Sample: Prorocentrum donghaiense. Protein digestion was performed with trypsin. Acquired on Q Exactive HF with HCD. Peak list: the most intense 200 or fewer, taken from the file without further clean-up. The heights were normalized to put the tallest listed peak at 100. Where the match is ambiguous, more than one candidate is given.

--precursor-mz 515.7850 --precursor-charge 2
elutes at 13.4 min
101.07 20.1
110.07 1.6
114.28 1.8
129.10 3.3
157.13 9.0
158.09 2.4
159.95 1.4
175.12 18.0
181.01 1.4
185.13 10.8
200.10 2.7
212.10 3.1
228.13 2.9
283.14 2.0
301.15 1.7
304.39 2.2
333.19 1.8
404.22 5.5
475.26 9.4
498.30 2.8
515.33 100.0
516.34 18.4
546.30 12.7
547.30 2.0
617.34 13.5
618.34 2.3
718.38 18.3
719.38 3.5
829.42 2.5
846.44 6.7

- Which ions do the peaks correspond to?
  175.12 = y1 +R, 333.19 = y3 +SA, 404.22 = y4 +A, 475.26 = y5 +A, 546.30 = y6 +A, 617.34 = y7 +A, 718.38 = y8 +T, 846.44 = y9 +Q, 185.13 = b2 +LA, 158.09 = y1-NH3, 829.42 = y9-NH3, 157.13 = a2, 200.10 = AQ internal, 283.14 = AQT-H2O internal, 301.15 = AQT internal, 101.07 = Q immonium, 547.30 = y6 M+1, 618.34 = y7 M+1

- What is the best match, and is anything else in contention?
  {"LAQTAAAASAR": "secure"}

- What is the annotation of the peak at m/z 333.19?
  You are looking at y3 at m/z 333.19, which corresponds to the last 3 residues (SAR), charge 1+.

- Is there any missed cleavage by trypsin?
  There are none.

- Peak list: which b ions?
  b2.

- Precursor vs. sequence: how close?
  Error in ppm: -1.2 (calculated m/z 515.7856).